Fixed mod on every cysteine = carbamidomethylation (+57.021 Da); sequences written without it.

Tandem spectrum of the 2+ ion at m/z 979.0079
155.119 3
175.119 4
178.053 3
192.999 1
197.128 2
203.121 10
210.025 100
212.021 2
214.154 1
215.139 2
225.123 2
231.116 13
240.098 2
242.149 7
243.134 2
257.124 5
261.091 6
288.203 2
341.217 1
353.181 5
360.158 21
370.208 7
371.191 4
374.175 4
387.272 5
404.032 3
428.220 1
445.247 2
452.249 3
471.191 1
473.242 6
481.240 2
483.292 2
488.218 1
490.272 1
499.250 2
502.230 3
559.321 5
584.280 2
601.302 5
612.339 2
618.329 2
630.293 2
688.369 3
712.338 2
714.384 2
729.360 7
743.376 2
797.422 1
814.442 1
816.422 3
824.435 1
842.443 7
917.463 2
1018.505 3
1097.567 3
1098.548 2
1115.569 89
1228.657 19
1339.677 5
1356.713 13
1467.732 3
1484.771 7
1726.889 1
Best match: VMELQQLPTTQEGDVLR
Confidence: high, 99%
Modifications: none
Calculated monoisotopic mass: 1955.9986 Da
Precursor mass error: +1.3 ppm
Share of listed intensity explained: 67%
Bonds covered: 13 of 16
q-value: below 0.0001
Species: Leishmania tarentolae
Observed mass: 1956.001 Da
Order taken from the database: V1-M2, P8-T9, G13-D14
Assigned peaks: 1115.569 [y10], 360.158 [b3], 1228.657 [y11], 1356.713 [y12], 231.116 [b2], 203.121 [a2], 370.208 [internal LQQ], 242.149 [internal LQ], 729.360 [b6], 842.443 [b7], 1484.771 [y13], 473.242 [b4], 261.091 [internal ME], 387.272 [y3], 601.302 [b5], 353.181 [internal ELQ-H2O], 257.124 [internal QQ], 559.321 [y5], 1339.677 [y12-NH3], 374.175 [internal MEL], 371.191 [internal ELQ], 175.119 [y1], 1097.567 [y10-H2O], 1467.732 [y13-NH3], 816.422 [y7], 688.369 [y6], 502.230 [internal MELQ], 917.463 [y8], 225.123 [internal EL-H2O], 584.280 [b5-NH3], 712.338 [b6-NH3], 483.292 [internal LQQL], 1098.548 [y10-NH3], 288.203 [y2], 445.247 [a4], 499.250 [internal ELQQ], 243.134 [internal EL], 215.139 [internal EL-CO], 824.435 [b7-H2O], 214.154 [internal LQ-CO], 1726.889 [y15]

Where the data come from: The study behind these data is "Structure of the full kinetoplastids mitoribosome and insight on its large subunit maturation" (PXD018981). Species listed for the study: Leishmania tarentolae and Trypanosoma cruzi cruzi. Proteolysis: trypsin. The instrument in this experiment was Q Exactive; ions were fragmented by HCD.